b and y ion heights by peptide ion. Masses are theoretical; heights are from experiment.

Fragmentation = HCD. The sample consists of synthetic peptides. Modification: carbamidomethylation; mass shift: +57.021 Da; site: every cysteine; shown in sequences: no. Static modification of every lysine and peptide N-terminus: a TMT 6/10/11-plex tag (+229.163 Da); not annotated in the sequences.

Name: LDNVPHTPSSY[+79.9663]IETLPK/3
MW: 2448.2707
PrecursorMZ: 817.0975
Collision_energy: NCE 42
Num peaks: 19
237.168 10 y2²⁺
343.254 60 b1
376.276 230 y1
453.256 80 b6²⁺
458.281 260 b2
473.328 999 y2
503.780 70 b7²⁺
552.306 20 b8²⁺
572.324 579 b3
586.413 80 y3
586.812 20 y7²⁺
595.822 10 b9²⁺
630.328 10 y8²⁺
671.393 609 b4
687.460 70 y4
768.445 40 b5
816.503 40 y5
905.504 60 b6
1006.552 20 b7

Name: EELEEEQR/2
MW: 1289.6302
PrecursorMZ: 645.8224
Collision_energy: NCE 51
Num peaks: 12
175.119 709 y1
303.178 460 y2
359.213 450 b1
432.220 80 y3
488.255 999 b2
561.263 80 y4
601.339 370 b3
690.305 20 y5
730.382 340 b4
803.389 40 y6
859.425 60 b5
932.432 20 y7

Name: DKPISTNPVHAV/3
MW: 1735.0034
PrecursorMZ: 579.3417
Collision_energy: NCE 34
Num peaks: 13
189.123 10 y2
326.182 120 y3
345.197 50 b1
351.731 40 b2²⁺
400.258 10 b3²⁺
456.800 60 b4²⁺
500.316 50 b5²⁺
550.839 130 b6²⁺
607.861 999 b7²⁺
656.387 160 b8²⁺
702.455 10 b2
705.922 190 b9²⁺
1214.714 20 b7

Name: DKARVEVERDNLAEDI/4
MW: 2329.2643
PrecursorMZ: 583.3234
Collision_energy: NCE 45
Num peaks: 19
132.102 999 y1
247.129 478 y2
310.536 185 b4³⁺
345.197 358 b1
351.731 76 b2²⁺
386.573 109 b6³⁺
387.250 195 b3²⁺
462.610 152 b8³⁺
514.644 185 b9³⁺
552.986 652 b10³⁺
579.356 282 b6²⁺
591.000 565 b11³⁺
628.695 250 b12³⁺
652.374 326 b13³⁺
693.411 163 b8²⁺
695.388 206 b14³⁺
733.731 130 b15³⁺
885.997 109 b11²⁺
942.539 98 b12²⁺

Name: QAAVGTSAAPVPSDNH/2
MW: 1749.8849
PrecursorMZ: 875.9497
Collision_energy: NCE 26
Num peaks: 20
156.077 190 y1
270.120 130 y2
358.229 40 b1
385.147 30 y3
429.266 70 b2
500.303 60 b3
569.231 999 y5
599.371 120 b4
656.393 40 b5
757.441 60 b6
765.353 240 y7
836.390 50 y8
844.473 70 b7
915.510 150 b8
986.547 490 b9
994.459 30 y10
1083.600 50 b10
1182.668 549 b11
1481.780 40 b14
1595.823 50 b15

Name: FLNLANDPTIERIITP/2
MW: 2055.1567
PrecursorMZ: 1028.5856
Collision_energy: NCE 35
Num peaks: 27
116.071 20 y1
217.118 30 y2
377.239 330 b1
490.323 190 b2
599.388 90 y5
604.366 330 b3
717.450 220 b4
728.430 20 y6
788.487 120 b5
807.446 130 b12²⁺
841.514 30 y7
863.988 60 b13²⁺
902.530 90 b6
920.530 110 b14²⁺
942.562 140 y8
971.054 140 b15²⁺
1017.557 729 b7
1039.615 999 y9
1154.642 30 y10
1215.657 40 b9
1268.684 50 y11
1328.741 10 b10
1339.722 70 y12
1452.806 40 y13
1457.784 10 b11
1566.849 50 y14
1679.933 30 y15

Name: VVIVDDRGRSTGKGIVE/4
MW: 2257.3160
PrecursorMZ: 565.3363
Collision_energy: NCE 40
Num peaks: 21
148.060 90 y1
247.129 80 y2
329.239 210 b1
413.917 20 b9³⁺
428.307 320 b2
463.611 270 y11³⁺
501.953 999 y12³⁺
513.811 10 b7²⁺
540.295 10 y13³⁺
541.391 220 b3
611.013 20 y15³⁺
616.862 60 y10²⁺
620.372 20 b9²⁺
640.460 50 b4
644.035 40 y16³⁺
671.405 20 b15³⁺
694.912 20 y11²⁺
752.426 10 y12²⁺
755.486 310 b5
831.514 10 y6
870.513 30 b6

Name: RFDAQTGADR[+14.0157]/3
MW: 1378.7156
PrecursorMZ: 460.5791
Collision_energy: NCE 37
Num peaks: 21
189.135 490 y1
193.639 80 b1²⁺
267.138 10 y5²⁺
267.173 20 b2²⁺
304.162 40 y2
324.687 999 b3²⁺
360.206 60 b4²⁺
375.199 50 y3
386.271 20 b1
424.235 100 b5²⁺
432.220 300 y4
474.759 30 b6²⁺
503.269 100 b7²⁺
533.268 240 y5
538.788 50 b8²⁺
596.301 130 b9²⁺
648.367 40 b3
661.326 40 y6
719.404 40 b4
732.363 150 y7
994.459 20 y9

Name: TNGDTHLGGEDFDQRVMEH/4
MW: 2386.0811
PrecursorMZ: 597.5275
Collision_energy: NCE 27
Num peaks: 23
156.077 999 y1
285.119 49 y2
400.198 590 y6²⁺
416.160 49 y3
428.212 491 b6²⁺
484.754 164 b7²⁺
502.282 33 b3
513.264 49 b8²⁺
531.245 147 y8²⁺
557.251 65 y14³⁺
590.934 328 y15³⁺
606.296 49 b10²⁺
617.309 540 b4
657.983 49 b16³⁺
663.810 246 b11²⁺
681.791 33 y11²⁺
701.664 65 b17³⁺
710.302 459 y12²⁺
718.357 246 b5
744.678 197 b18³⁺
766.844 295 y13²⁺
794.857 279 b13²⁺
799.388 49 y6

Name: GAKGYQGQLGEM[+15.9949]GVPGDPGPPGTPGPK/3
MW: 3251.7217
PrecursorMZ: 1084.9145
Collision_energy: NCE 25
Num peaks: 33
473.328 10 y2
490.292 70 y8²⁺
567.329 260 y10²⁺
624.843 30 y11²⁺
627.403 180 y4
681.401 30 b9²⁺
701.880 579 y13²⁺
728.450 10 y5
751.414 10 y14²⁺
774.433 30 b11²⁺
779.925 20 y15²⁺
847.950 40 b12²⁺
853.443 10 y16²⁺
876.461 50 b13²⁺
882.525 30 y7
925.995 999 b14²⁺
946.475 20 y18²⁺
974.522 10 b15²⁺
979.577 70 y8
1003.017 30 y19²⁺
1036.599 20 y9
1060.546 989 b17²⁺
1109.072 10 b18²⁺
1133.652 539 y10
1137.583 70 b19²⁺
1186.109 20 b20²⁺
1248.679 20 y11
1305.700 10 y12
1313.670 110 b23²⁺
1361.794 20 b9
1402.753 310 y13
1547.858 10 b11
1850.984 70 b14

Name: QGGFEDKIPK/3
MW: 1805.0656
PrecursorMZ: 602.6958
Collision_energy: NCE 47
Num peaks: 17
120.081 160 Imm-F
237.168 10 y2²⁺
358.229 280 b1
376.276 250 y1
415.250 80 b2
472.272 90 b3
472.339 160 y4²⁺
473.328 999 y2
529.852 10 y5²⁺
586.413 60 y3
610.837 90 b7²⁺
619.340 70 b4
667.379 10 b8²⁺
667.908 10 y7²⁺
724.929 30 y9²⁺
748.383 70 b5
863.410 300 b6